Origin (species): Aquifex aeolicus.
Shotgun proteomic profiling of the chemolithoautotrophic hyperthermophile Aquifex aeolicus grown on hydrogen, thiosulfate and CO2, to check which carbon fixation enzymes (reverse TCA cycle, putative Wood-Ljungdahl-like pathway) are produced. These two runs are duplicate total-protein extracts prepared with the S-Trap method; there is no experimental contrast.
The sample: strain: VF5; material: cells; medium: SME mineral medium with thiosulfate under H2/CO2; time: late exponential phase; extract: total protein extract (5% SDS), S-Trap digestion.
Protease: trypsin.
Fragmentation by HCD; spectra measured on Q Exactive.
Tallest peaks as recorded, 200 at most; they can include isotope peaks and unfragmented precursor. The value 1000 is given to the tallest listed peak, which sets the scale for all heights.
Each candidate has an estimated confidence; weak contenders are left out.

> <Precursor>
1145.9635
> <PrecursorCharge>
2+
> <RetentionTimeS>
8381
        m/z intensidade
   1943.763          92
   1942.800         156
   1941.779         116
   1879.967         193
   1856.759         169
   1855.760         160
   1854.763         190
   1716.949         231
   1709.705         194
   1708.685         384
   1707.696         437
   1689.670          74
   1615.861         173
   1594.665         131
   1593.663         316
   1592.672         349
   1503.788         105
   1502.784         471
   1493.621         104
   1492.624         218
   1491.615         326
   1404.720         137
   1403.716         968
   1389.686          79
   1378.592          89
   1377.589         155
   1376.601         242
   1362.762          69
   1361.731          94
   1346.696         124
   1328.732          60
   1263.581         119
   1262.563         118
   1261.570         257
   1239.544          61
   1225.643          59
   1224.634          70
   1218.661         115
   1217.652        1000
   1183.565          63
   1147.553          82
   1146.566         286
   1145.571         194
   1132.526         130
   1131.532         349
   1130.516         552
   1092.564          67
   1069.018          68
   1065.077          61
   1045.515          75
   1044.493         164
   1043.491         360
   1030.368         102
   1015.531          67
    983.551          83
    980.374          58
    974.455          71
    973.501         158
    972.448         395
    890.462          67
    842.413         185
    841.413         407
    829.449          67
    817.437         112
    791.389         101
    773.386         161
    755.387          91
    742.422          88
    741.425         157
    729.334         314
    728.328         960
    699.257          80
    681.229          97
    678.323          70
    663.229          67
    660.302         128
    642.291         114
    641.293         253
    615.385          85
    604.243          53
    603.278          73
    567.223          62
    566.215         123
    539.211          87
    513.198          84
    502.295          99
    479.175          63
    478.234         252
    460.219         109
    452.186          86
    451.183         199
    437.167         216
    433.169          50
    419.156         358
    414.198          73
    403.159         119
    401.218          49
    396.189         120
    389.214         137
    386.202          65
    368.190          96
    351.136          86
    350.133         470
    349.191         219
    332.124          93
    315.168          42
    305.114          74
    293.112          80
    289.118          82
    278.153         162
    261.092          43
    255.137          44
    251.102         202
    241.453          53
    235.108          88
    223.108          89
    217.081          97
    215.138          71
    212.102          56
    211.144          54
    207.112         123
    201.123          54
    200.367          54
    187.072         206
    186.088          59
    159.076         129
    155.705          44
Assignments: 159.076 (a2), 187.072 (b2), 201.123 (int(IS)), 207.112 (int(AY-CO)), 217.081 (int(DT)), 223.108 (int(YS-CO)), 235.108 (int(AY)), 251.102 (int(YS)), 278.153 (y2), 293.112 (int(YE)), 332.124 (b3-H2O), 349.191 (y3), 350.133 (b3), 351.136 (b3 iso1), 419.156 (b4-H2O), 437.167 (b4), 451.183 (int(SFDT)), 452.186 (int(SFDT) iso1), 460.219 (y4-H2O), 478.234 (y4), 479.175 (int(FDTD)), 513.198 (int(YSFD)), 641.293 (y5), 642.291 (y5 iso1), 699.257 (b6), 728.328 (y6), 729.334 (y6 iso1), 841.413 (y7), 842.413 (y7 iso1), 972.448 (y8), 1030.368 (b9), 1043.491 (y9), 1044.493 (y9 iso1), 1130.516 (y10), 1261.570 (y11), 1262.563 (y11 iso1), 1376.601 (y12), 1491.615 (y13), 1492.624 (y13 iso1), 1493.621 (y13 iso2), 1592.672 (y14), 1593.663 (y14 iso1), 1594.665 (y14 iso2), 1689.670 (y15-H2O), 1707.696 (y15), 1708.685 (y15 iso1), 1854.763 (y16), 1855.760 (y16 iso1), 1856.759 (y16 iso2), 1941.779 (y17)
Peptide matches:
* DAYSFDTDDMSAMISYEAMK (confident)
Chemical formula: C97H143N21O37S3 | Calculated mass: 2289.9116 Da | Bonds covered: 17 of 19 | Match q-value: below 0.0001 | From protein: Proline--tRNA ligase (proS, O66690) | Protein positions: 159-178 | Taxon: Aquifex aeolicus | Order taken from the database: D1-A2, M19-K20